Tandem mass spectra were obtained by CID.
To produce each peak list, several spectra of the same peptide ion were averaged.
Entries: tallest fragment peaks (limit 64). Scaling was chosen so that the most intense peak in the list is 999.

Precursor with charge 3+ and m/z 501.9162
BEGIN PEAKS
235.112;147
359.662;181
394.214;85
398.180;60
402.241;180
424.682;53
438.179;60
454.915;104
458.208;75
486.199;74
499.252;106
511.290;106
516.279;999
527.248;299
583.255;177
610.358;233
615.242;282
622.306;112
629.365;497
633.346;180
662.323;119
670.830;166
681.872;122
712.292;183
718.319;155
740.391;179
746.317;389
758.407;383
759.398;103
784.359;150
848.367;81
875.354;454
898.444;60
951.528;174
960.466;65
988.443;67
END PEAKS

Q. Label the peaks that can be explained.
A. 402.241 = y_3 +NIR, 516.279 = y_4 +N, 629.365 = y_5 +L, 758.407 = y_6 +E, 622.306 = y_10^2, 670.830 = y_11^2 +P, 398.180 = b_3 +YPH, 583.255 = b_5 +QG, 746.317 = b_6 +Y, 875.354 = b_7 +E, 438.179 = b_7^2, 988.443 = b_8 +L, 499.252 = y_4-17, 740.391 = y_6-18, 662.323 = y_11-17^2, 718.319 = a_6, 235.112 = int PH, 486.199 = int HQGY, 712.292 = int PHQGYE, 759.398 = y_6 iso1

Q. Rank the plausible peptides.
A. YPHQGYELNNIR
Conf.: confident
Runners-up: -

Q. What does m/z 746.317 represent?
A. m/z 746.317, ion b_6, the first 6 residues (YPHQGY), charge 1+.

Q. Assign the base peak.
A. Peak m/z 516.279 -> y_4: the last 4 residues (NNIR), charge 1+.